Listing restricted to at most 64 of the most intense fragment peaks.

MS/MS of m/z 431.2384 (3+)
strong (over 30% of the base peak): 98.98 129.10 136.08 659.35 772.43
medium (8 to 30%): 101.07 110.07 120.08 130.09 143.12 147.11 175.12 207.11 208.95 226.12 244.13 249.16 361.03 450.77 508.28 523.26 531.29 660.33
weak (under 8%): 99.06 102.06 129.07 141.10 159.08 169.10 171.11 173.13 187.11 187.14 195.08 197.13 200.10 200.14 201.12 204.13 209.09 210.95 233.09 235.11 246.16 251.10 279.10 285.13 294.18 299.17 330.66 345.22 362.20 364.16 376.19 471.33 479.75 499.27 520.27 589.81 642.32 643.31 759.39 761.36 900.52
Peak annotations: y1 175.12, y2 246.16, y3 345.22, y4 531.29, y5 659.35, y6 772.43, y7 900.52, y7(2+) 450.77, y8(2+) 508.28, y9(2+) 589.81, b4 520.27, y5-NH3 642.32, a2 249.16, immonium Q 101.07, immonium Y 136.08
Best candidate: IYDKLQE[Carbamidomethyl]VAR
Match confidence: 0.90
Runners-up: n/a
Chemical formula: C57H94N16O18; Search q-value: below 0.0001; Protein match: Long-chain acyl-CoA synthetase 4 (U5TS58); Taxon: Phaeodactylum tricornutum; Observed mass: 1290.693 Da; Order taken from the database: none

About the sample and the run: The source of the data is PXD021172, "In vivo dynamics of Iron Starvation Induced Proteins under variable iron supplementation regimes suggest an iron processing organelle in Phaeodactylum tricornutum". Sample: Phaeodactylum tricornutum. Experimental condition: material: cells. Proteins were subjected to digestion with trypsin. Instrument for these spectra: Q Exactive Plus.